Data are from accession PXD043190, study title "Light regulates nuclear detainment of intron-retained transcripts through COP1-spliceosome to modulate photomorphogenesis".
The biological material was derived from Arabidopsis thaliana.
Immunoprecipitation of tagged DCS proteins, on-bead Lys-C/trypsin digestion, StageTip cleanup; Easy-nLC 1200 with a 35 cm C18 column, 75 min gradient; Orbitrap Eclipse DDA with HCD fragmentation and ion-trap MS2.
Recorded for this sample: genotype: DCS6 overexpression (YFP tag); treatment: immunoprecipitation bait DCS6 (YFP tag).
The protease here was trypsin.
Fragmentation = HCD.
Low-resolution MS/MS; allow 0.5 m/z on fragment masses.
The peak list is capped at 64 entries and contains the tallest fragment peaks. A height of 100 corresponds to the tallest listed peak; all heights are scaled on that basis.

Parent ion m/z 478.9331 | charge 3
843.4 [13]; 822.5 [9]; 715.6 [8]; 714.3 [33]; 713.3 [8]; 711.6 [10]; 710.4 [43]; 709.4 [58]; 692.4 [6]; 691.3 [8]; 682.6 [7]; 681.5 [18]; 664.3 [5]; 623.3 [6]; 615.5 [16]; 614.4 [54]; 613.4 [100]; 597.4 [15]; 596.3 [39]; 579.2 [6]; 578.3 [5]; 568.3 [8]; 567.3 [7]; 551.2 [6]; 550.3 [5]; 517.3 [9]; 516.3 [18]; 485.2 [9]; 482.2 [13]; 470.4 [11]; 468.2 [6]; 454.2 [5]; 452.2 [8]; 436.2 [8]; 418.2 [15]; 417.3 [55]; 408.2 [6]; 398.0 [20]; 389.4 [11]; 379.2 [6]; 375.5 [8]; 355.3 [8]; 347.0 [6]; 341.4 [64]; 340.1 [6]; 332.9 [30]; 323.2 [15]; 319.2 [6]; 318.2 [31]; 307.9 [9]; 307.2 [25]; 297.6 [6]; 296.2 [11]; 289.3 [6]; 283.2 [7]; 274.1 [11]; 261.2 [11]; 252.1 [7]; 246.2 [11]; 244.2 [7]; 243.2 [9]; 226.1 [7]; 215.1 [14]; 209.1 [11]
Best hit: SWAHNLLPVVGNK, probability 99%
Modifications: none
Calculated monoisotopic mass: 1433.7779 Da
Matched intensity: 51%
Neutral mass: 1433.777 Da
Stretches of unproven order: S1-W2, A3-H4, N12-K13
Peaks accounted for: y4++ at 209.1, y2-H2O at 243.2, a2 at 246.2, y2 at 261.2, b2 at 274.1, y6++ at 307.2, y3 at 318.2, b6++ at 355.3, y4 at 417.3, y4 iso1 at 418.2, a4 at 454.2, b4 at 482.2, y5 at 516.3, a5 at 568.3, b5-H2O at 578.3, b5 at 596.3, b5 iso1 at 597.4, y6 at 613.4, y6 iso1 at 614.4, b6-H2O at 691.3, b6 at 709.4, b7 at 822.5